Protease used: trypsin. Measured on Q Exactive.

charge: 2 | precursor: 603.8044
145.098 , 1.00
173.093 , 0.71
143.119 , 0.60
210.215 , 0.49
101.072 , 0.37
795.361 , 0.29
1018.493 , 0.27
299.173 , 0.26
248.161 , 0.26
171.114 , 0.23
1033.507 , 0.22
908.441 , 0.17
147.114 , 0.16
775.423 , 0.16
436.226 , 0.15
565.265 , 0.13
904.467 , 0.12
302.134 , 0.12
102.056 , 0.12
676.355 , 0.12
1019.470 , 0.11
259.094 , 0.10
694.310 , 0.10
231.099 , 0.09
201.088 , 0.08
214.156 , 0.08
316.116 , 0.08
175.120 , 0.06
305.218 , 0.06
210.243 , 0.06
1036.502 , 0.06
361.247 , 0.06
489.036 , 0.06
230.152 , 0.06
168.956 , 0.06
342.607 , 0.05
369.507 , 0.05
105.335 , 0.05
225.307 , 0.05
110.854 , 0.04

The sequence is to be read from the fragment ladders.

Precursor m/z 603.8044 at 2+ works out to 1205.594 Da neutral mass.

y ladder, starting at 19.018 for water plus a proton, read from the C-terminus:
y1 147.114: +128.096 = K
y2 248.161: +101.047 = T
y4 436.226: +188.065 = perhaps G + M, or S + T (order unknown)
y5 565.265: +129.039 = E
y6 694.310: +129.045 = E
y7 795.361: +101.051 = T
y8 908.441: +113.080 = L/I
y9 1036.502: +128.061 = Q
Last y ion to MH+: 170.10 = perhaps A + V, or G + L/I (order unknown)

b ions, from the N-terminus, starting at a proton (1.007):
b2 171.114: +170.107 = perhaps A + V, or G + L/I (order unknown)
b3 299.173: +128.059 = Q

Partial sequence: [gap 170.107]QLTEE[gap 188.065]TK. Each L may be isoleucine.

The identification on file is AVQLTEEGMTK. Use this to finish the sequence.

170.107 Da is AV, whose residues add up to 170.106.
188.065 Da is GM, whose residues add up to 188.062.
Its calculated mass is 1205.596 Da, and the precursor gives 1205.594.

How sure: confident
Explained peaks:
101.072,immonium Q
102.056,immonium E
143.119,a2
147.114,y1
171.114,b2
230.152,y2-H2O
248.161,y2
299.173,b3
316.116,int. EEG
436.226,y4
565.265,y5
694.310,y6
795.361,y7
908.441,y8
1018.493,y9-H2O
1019.470,y9-NH3
1036.502,y9